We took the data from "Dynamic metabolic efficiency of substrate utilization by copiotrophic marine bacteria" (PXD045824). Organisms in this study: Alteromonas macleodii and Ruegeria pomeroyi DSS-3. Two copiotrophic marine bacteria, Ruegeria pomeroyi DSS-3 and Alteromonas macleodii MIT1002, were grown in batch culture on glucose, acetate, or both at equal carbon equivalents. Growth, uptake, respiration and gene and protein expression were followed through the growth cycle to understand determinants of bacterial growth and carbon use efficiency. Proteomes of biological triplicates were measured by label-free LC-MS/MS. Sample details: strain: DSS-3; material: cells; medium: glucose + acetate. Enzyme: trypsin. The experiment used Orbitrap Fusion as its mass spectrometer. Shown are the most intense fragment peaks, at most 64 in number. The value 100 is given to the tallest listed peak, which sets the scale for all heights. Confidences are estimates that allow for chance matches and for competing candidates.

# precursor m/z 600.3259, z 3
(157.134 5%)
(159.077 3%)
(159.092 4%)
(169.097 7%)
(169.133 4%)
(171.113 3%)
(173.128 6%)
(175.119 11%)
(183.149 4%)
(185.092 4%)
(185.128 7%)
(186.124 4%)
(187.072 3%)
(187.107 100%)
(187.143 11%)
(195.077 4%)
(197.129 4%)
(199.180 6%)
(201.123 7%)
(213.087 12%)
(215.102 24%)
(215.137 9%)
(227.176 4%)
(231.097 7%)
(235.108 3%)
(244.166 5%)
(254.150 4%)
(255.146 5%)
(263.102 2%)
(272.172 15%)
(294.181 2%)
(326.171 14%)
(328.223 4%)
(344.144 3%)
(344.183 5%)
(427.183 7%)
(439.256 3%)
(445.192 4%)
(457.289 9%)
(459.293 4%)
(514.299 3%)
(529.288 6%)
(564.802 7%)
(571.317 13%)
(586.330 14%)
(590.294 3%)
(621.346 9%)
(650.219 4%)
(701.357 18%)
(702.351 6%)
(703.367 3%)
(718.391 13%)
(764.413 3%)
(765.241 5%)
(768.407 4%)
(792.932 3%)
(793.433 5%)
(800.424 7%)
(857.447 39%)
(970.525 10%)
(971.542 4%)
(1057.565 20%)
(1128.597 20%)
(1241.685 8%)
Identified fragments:
mz,ion
244.166,y2
457.289,y4
586.330,y5
701.357,y6
800.424,y7
857.447,y8
970.525,y9
1057.565,y10
529.288,y10++
1128.597,y11
564.802,y11++
1241.685,y12
621.346,y12++
792.932,y15++
215.102,b2
344.144,b3
445.192,b4
427.183,b4-H2O
187.107,a2
157.134,int LA-CO
159.077,int AS
171.113,int LG
173.128,int SL-CO
185.128,int LA
187.072,int EG
187.143,int TI-CO
197.129,int TI-H2O
199.180,int IL-CO
201.123,int SL
213.087,int ET-H2O
215.137,int TI
227.176,int IL
231.097,int ET
326.171,int ETI-H2O
328.223,int TIL
344.183,int ETI
793.433,y15++ isotope
Top hit: DVETILASLGVDEGRPK, probability 90%
Mods: none; Chemical formula: C77H131N21O28; Precursor error: +4.8 ppm; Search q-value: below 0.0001; Order not fixed by the main ion series: D1-V2, G14-R15, P16-K17